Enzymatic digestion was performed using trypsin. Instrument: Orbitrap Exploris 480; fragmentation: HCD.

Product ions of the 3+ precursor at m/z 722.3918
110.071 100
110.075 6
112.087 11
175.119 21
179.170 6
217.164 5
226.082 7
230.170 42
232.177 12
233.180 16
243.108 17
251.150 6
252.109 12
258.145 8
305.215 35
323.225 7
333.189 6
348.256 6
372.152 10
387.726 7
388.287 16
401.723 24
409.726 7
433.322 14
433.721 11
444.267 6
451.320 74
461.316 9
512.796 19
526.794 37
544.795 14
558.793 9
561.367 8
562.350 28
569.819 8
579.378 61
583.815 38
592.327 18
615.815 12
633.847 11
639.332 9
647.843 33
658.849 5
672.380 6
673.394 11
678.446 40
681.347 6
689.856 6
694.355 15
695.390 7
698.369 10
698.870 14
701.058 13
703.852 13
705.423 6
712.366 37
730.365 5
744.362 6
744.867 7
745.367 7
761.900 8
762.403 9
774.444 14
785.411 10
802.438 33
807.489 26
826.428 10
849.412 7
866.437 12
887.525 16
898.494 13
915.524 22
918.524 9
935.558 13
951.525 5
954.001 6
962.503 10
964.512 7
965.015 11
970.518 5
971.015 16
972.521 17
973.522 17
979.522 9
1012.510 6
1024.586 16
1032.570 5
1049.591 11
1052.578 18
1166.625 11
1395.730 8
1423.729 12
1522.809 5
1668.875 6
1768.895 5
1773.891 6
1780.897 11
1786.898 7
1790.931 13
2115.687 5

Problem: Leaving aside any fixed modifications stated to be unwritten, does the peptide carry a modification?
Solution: Yes, list a TMTpro tag on the N-terminus, oxidation on M2 and a TMTpro tag on K12.

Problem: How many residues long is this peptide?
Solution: 12 amino acid residues.

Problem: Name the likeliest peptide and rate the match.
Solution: [+304.2071]-RM[+15.9949]EELHNQEVQK[+304.2071] - confident

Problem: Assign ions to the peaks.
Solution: y1 (451.320), y2 (579.378), y3 (678.446), y4 (807.489), y6 (1049.591), b1 (461.316), b4 (866.437), b4 2+ (433.721), b5 (979.522), b6 2+ (558.793), b7 2+ (615.815), b9 2+ (744.362), y2-H2O (561.367), y2-NH3 (562.350), y5-NH3 (918.524), y6-NH3 (1032.570), b3-CH4SO (673.394), b4-CH4SO (802.438), b4-NH3 (849.412), b5-CH4SO (915.524), b6-CH4SO (1052.578), b7-CH4SO (1166.625), b9-CH4SO (1423.729), a1 (433.322), a5 (951.525), precursor-CH4SO 3+ (701.058), NQE internal (372.152), imm(H) (110.071), imm(R-NH3) (112.087), intact tag (305.215), b9 2+ 13C (744.867), b9 2+ 13C2 (745.367)

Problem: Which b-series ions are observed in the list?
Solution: b1, b4, b5, b6, b7 and b9.